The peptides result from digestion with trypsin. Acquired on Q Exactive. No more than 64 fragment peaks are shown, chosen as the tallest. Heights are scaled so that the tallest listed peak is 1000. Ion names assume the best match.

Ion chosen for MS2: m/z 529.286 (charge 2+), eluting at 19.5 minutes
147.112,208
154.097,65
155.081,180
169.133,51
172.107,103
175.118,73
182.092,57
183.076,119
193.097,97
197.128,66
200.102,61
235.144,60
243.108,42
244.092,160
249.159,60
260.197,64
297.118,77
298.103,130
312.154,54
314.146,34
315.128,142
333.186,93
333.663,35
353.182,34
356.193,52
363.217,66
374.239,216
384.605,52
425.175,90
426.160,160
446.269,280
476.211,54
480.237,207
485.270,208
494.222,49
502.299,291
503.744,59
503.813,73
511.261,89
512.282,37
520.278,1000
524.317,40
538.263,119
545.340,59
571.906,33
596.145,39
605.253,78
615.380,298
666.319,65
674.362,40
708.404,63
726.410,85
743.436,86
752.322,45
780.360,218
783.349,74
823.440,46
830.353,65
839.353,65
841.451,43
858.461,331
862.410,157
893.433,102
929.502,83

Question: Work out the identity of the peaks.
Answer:
ion	m/z
y1 +K	147.11
y2 +I	260.20
y3 +N	374.24
y4 +Q	502.30
y5 +I	615.38
y6 +Q	743.44
y7 +D	858.46
y8 +A	929.50
b2 +QA	200.10
b3 +D	315.13
y4-NH3	485.27
y6-NH3	726.41
b2-H2O	182.09
b2-NH3	183.08
b3-H2O	297.12
b3-NH3	298.10
b4-H2O	425.18
b4-NH3	426.16
b5-H2O	538.26
b6-H2O	666.32
b7-H2O	780.36
b8-H2O	893.43
a2	172.11
parent-H2O++	520.28
QN internal	243.11
DQ internal	244.09
IQN internal	356.19

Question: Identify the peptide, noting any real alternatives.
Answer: QADQIQNIK
Reliability: 99%
Other possibilities: n/a

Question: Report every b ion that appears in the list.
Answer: b2 and b3.